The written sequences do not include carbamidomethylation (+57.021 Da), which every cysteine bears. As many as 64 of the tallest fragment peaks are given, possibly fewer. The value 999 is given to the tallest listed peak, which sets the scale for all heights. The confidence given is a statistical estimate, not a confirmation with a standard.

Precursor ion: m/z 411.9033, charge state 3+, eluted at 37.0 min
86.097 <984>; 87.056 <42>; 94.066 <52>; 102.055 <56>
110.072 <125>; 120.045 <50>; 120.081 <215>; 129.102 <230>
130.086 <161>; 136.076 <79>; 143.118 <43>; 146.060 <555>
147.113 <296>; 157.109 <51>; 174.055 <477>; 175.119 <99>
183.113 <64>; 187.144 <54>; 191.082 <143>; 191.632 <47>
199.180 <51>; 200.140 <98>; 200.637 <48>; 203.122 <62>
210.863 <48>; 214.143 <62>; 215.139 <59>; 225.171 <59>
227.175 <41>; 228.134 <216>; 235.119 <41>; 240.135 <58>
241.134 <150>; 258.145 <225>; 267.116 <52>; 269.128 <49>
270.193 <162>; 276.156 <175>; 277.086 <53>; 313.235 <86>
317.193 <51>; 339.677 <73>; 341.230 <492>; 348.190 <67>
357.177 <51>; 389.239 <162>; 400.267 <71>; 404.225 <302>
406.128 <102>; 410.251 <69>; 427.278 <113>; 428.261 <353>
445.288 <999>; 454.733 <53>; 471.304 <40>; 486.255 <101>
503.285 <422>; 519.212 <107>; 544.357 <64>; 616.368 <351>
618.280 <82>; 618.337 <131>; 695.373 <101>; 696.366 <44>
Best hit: RLASW(+3.99)LNLEK, 90%
Modified residues: oxidation to kynurenine on W5 | Error: +0.3 ppm | Backbone bonds with an ion: 8 of 9 | From protein: 30S ribosomal protein S1 (rpsA, Q0KDH6) | Taxon: Cupriavidus necator | Measured neutral mass: 1232.688 Da | Residues whose order the peaks leave open: R1-L2
Explained peaks: 86.097 [imm. L/I] | 87.056 [imm. N] | 102.055 [imm. E] | 129.102 [y(1)-H2O+] | 130.086 [y(1)-NH3+] | 147.113 [y(1)+] | 200.140 [internal LN-CO] | 228.134 [internal LN] | 258.145 [y(2)-H2O+] | 270.193 [b(2)+] | 276.156 [y(2)+] | 313.235 [a(3)+] | 341.230 [b(3)+] | 357.177 [internal NLE] | 389.239 [y(3)+] | 400.267 [a(4)+] | 410.251 [b(4)-H2O+] | 428.261 [b(4)+] | 486.255 [y(4)-NH3+] | 503.285 [y(4)+] | 616.368 [y(5)+] | 618.337 [b(5)+]

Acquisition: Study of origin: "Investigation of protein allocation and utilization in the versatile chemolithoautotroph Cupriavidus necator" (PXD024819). The sample originates from Cupriavidus necator H16. Enzymatic digestion was performed using trypsin. MS/MS on Q Exactive HF, fragmentation by HCD.